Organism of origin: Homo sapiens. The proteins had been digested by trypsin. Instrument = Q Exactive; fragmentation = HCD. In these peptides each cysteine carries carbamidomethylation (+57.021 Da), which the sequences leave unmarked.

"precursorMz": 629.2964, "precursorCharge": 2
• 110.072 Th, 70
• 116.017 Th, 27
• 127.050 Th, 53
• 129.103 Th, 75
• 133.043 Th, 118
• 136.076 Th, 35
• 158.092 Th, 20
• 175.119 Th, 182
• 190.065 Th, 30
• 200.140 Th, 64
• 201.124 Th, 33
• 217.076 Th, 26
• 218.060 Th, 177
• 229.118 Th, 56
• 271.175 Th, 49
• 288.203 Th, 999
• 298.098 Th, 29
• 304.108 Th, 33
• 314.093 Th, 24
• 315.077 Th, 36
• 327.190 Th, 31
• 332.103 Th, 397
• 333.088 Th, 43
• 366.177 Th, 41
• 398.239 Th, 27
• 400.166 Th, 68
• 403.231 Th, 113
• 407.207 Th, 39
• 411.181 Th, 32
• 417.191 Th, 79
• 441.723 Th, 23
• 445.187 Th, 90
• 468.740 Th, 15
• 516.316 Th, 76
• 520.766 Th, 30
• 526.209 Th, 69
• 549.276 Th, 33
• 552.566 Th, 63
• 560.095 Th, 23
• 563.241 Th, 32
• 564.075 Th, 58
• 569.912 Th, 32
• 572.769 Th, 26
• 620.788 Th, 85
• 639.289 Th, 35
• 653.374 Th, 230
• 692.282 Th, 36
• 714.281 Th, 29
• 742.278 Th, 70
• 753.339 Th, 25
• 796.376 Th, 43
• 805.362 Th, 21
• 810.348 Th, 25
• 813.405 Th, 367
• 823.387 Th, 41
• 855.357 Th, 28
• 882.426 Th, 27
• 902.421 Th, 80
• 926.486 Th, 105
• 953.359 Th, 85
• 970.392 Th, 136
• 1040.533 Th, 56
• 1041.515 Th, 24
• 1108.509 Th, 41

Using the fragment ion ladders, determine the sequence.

The 2+ precursor at m/z 629.2964 corresponds to a neutral mass of 1256.578 Da.

From the C-terminus, the y series, with water plus one proton (19.018) as its origin:
y1 175.119: +156.101 = R
y2 288.203: +113.084 = L/I
y3 403.231: +115.028 = D
y4 516.316: +113.085 = L/I
y5 653.374: +137.058 = H
y6 813.405: +160.031 = C(+57.02)
y7 926.486: +113.081 = L/I
y8 1040.533: +114.047 = N
Interval from the last y ion to the full peptide (MH+): 217.05 = tentatively C(+57.02) + G, order unknown

b ladder as read from the N-terminus, with a proton (1.007) as the base:
b2 218.060: +217.053 = tentatively C(+57.02) + G, order unknown
b3 332.103: +114.043 = N
b4 445.187: +113.084 = L/I
b6 742.278: +297.091 = tentatively C(+57.02) + H, order unknown
b7 855.357: +113.079 = L/I
b8 970.392: +115.035 = D
From the last b ion to the whole peptide (MH+, less water): 269.18 = tentatively L/I + R, order unknown

From these steps alone: {217.053}NLCHLDLR. Leu and Ile weigh the same, so both are written L.

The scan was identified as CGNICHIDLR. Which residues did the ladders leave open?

217.053: C[Carbamidomethyl]G, 217.052 by calculation
Its calculated mass is 1256.575 Da, and the precursor gives 1256.578.

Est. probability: 0.99
What each peak is:
- 110.072: immonium H
- 133.043: a(1)
- 158.092: y(1)-NH3
- 175.119: y(1)
- 190.065: a(2)
- 201.124: int. ID-CO
- 218.060: b(2)
- 229.118: int. ID
- 271.175: y(2)-NH3
- 288.203: y(2)
- 298.098: int. CH
- 304.108: a(3)
- 314.093: b(3)-H2O
- 315.077: b(3)-NH3
- 327.190: y(5)^2
- 332.103: b(3)
- 366.177: int. HID
- 403.231: y(3)
- 407.207: y(6)^2
- 411.181: int. ICH
- 417.191: a(4)
- 445.187: b(4)
- 516.316: y(4)
- 520.766: y(8)^2
- 526.209: int. CHID
- 549.276: y(9)^2
- 620.788: precursor-NH3^2
- 653.374: y(5)
- 714.281: a(6)
- 742.278: b(6)
- 796.376: y(6)-NH3
- 813.405: y(6)
- 855.357: b(7)
- 926.486: y(7)
- 953.359: b(8)-NH3
- 970.392: b(8)
- 1040.533: y(8)